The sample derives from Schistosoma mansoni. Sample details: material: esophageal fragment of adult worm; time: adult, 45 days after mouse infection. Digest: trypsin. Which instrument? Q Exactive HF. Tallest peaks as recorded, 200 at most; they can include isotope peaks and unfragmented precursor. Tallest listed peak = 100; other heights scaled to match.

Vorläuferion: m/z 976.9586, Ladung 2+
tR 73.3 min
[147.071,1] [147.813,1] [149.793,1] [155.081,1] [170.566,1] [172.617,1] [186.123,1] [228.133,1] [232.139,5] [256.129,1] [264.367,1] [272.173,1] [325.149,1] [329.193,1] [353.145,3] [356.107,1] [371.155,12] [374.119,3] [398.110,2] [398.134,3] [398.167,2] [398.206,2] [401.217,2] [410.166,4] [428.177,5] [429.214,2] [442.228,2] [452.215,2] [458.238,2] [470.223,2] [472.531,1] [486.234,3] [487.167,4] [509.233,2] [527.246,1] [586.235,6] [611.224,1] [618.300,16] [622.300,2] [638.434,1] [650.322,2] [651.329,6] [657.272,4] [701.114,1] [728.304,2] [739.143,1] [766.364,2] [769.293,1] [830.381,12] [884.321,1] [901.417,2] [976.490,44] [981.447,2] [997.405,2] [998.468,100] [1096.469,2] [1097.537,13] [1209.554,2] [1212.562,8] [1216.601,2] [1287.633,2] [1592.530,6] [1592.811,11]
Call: (pyro)-QGFLGPGTDVPAPDMGTGPR
Confidence: 0.90
Mods: cyclisation to pyroglutamate on the N-terminus
Chemical formula: C85H129N23O28S
Calculated mass: 1951.9098 Da
Error: -3.7 ppm
Intensity explained: 55%
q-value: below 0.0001
Protein's organism: Schistosoma mansoni
Residues whose order the peaks leave open: Q1-L4, P6-T8, P13-D14, M15-T17, P19-R20
Assignments: y2 at 272.173 | y3 at 329.193 | y6 at 618.300 | y8 at 830.381 | y9 at 901.417 | y10 at 998.468 | y11 at 1097.537 | y12 at 1212.562 | b4 at 429.214 | b5 at 486.234 | y10-NH3 at 981.447 | b7-H2O at 622.300 | a4 at 401.217 | a5 at 458.238 | internal-GP at 155.081 | internal-PGT at 256.129 | internal-PGTD at 371.155 | internal-PGTDV at 470.223